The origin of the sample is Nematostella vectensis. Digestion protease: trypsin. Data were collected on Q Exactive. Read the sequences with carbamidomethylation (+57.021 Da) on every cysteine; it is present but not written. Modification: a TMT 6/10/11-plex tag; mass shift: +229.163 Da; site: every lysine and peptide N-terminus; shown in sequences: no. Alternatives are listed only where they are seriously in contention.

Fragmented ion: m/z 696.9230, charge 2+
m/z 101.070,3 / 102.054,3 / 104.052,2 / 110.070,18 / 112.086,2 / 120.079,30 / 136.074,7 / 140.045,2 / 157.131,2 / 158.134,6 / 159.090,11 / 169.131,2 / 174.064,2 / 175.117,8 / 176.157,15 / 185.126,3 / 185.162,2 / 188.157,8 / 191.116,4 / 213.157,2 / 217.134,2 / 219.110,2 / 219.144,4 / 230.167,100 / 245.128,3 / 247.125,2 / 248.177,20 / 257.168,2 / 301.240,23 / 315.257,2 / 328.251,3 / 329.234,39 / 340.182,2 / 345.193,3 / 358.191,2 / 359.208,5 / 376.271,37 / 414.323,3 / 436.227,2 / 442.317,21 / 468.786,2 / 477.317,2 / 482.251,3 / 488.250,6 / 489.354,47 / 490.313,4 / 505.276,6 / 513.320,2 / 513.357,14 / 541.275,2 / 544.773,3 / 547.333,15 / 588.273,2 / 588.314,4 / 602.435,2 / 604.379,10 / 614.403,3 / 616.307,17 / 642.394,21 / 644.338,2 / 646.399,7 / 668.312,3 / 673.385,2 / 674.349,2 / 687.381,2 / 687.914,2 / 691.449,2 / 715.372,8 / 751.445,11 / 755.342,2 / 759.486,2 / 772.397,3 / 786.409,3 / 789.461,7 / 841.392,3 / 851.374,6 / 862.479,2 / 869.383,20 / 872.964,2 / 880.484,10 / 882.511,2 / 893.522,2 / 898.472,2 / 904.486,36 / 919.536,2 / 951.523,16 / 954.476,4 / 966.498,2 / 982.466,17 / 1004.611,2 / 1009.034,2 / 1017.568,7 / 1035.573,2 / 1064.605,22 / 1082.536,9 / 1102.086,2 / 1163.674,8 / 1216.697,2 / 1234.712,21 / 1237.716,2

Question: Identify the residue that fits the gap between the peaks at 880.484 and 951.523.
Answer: Spacing 71.039 -> alanine (A), residue mass 71.037.

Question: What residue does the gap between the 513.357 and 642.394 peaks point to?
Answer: With a residue mass of 129.043, glutamate (E) matches the gap of 129.037.

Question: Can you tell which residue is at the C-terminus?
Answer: Lysine, symbol K.

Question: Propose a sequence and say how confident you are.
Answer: VLAEFDLK - secure

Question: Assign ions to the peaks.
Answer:
mz,ion
102.054,E immonium
120.079,F immonium
157.131,int. LA-CO
185.126,int. LA
230.167,cleaved tag
301.240,a1+
329.234,b1+
376.271,y1+
414.323,a2+
442.317,b2+
489.354,y2+
513.357,b3+
604.379,y3+
614.403,a4+
642.394,b4+
687.914,precursor-H2O++
751.445,y4+
789.461,b5+
862.479,y5-H2O+
880.484,y5+
904.486,b6+
951.523,y6+
1017.568,b7+
1064.605,y7+

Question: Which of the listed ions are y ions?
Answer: y1, y2, y3, y4, y5, y6 and y7.

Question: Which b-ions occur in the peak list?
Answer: b1, b2, b3, b4, b5, b6 and b7.

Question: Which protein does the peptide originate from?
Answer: EF-hand domain-containing protein (NEMVEDRAFT_v1g161329, A7RPQ2), residues 382 to 389 (shared; other genes: 1).

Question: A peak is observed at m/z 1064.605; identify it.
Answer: m/z 1064.605 is identified as y7+, representing the last 7 residues (LAEFDLK), charge 1+.